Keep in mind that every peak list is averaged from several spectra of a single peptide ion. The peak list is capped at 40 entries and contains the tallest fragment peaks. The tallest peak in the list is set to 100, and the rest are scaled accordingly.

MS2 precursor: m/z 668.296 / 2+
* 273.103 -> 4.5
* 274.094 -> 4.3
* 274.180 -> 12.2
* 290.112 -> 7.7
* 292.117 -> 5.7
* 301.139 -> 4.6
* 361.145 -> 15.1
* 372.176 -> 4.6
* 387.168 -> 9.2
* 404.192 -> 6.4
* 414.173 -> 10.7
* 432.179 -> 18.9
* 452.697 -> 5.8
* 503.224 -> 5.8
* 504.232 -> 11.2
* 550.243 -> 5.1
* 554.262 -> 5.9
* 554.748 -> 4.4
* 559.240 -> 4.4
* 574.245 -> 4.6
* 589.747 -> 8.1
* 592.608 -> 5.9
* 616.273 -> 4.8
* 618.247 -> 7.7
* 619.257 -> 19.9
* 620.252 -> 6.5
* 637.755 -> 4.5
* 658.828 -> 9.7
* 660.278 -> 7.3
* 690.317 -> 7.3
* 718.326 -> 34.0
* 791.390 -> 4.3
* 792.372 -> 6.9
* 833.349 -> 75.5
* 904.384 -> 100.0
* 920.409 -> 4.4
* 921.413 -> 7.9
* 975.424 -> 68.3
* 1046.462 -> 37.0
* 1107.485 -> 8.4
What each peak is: 274.180 -> y2 | 290.112 -> b3 | 361.145 -> b4 | 372.176 -> y3-NH3 | 404.192 -> a5 | 414.173 -> b5-H2O | 432.179 -> b5 | 452.697 -> y8++ | 503.224 -> b6 | 504.232 -> y4 | 618.247 -> b7 | 619.257 -> y5 | 620.252 -> y5 iso1 | 718.326 -> y6 | 833.349 -> y7 | 904.384 -> y8 | 975.424 -> y9 | 1046.462 -> y10
Match: ASMAAADVDDDVR
Estimated confidence: 99%
PTMs: none | Chemical formula: C52H86N16O23S | Calculated monoisotopic mass: 1334.5772 Da | Share of listed intensity explained: 77% | Stretches of unproven order: A1-M3, V12-R13

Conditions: Derived from Zea mays. Fragmentation mode: CID.